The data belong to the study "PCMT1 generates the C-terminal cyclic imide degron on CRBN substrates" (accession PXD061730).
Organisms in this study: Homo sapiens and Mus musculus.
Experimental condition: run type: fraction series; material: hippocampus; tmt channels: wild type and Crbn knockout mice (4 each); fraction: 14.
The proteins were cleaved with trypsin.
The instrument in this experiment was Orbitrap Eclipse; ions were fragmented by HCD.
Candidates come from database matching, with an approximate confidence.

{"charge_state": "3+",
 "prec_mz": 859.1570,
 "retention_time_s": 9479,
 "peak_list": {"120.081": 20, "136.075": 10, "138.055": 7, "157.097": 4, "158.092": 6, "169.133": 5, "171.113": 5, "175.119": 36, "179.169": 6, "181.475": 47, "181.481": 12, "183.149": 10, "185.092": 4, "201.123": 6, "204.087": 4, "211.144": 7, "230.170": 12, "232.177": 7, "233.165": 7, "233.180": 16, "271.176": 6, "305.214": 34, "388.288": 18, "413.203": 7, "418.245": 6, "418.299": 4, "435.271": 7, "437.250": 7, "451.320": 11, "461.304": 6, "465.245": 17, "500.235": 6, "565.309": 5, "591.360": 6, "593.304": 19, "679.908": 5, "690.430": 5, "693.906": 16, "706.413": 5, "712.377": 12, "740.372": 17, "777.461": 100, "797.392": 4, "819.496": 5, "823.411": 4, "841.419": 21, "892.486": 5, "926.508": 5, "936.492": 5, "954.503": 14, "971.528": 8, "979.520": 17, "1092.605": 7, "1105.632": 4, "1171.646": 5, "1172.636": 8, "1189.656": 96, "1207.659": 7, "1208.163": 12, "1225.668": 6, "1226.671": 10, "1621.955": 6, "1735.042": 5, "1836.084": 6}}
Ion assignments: 175.119 y1 +R, 435.271 y3 +FL, 591.360 y5 +GV, 690.430 y6 +V, 777.461 y7 +S, 892.486 y8 +D, 979.520 y9 +S, 1092.605 y10 +I, 1189.656 y11 +P, 1621.955 y12 +K[TMTpro], 1735.042 y13 +L, 1836.084 y14 +T, 465.245 b1 +[TMTpro]-C[Carbamidomethyl], 593.304 b2 +Q, 740.372 b3 +F, 841.419 b4 +T, 954.503 b5 +L, 693.906 b6^2 +K[TMTpro], 158.092 y1-17, 271.176 y2-17, 418.245 y3-17, 1171.646 y11-18, 1172.636 y11-17, 823.411 b4-18, 936.492 b5-18, 437.250 a1, 565.309 a2, 712.377 a3, 926.508 a5, 157.097 int VG, 183.149 int PI-28, 201.123 int IS, 211.144 int PI, 413.203 int PISD, 500.235 int PISDS, 120.081 imm(F), 305.214 whole tag
Best candidate: [TMTpro]-C[Carbamidomethyl]QFTLK[TMTpro]PISDSVGVFLR
Confidence in the match: 99%
Molecular formula: C105[13C]14H193N25[15N]4O31S; Share of listed intensity explained: 70%; Bond coverage: 14 of 16; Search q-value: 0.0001; Order not shown by the fragments: G13-V14, F15-L16